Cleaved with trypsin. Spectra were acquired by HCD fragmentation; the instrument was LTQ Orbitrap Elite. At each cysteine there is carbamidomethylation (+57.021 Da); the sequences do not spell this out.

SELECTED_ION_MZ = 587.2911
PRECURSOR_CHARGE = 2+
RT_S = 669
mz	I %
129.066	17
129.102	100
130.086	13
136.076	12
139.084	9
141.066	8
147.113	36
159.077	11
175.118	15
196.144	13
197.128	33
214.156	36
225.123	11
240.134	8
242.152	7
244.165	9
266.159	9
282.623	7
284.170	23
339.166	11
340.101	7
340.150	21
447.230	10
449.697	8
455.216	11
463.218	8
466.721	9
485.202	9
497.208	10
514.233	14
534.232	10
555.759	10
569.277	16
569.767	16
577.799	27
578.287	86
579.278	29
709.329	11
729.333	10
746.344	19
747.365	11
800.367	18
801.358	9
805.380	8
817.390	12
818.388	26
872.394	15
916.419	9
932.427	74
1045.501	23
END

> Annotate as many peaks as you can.
y1-H2O: 129.102
p-H2O++: 578.287
y8: 932.427
a2: 214.156
y1: 147.113
y2: 284.170
y9: 1045.501
b3-NH3: 340.150
y6: 746.344
y7-NH3: 800.367
b8-H2O: 872.394
b9++: 514.233
y1-NH3: 130.086
imm(Y): 136.076
y7: 817.390
b2-NH3: 225.123
b3-H2O: 339.166
b7-H2O: 709.329
y3: 447.230
y6-NH3: 729.333
y8++: 466.721
y2-H2O: 266.159
b2: 242.152

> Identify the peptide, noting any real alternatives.
QLDANNAYHK
Estimated confidence: fairly high

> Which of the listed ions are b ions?
b2 and b9.

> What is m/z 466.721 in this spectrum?
The signal at m/z 466.721 is annotated y8++: the last 8 residues (DANNAYHK), charge 2+.

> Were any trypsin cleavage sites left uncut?
None were missed.

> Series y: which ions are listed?
y1, y2, y3, y6, y7, y8 and y9.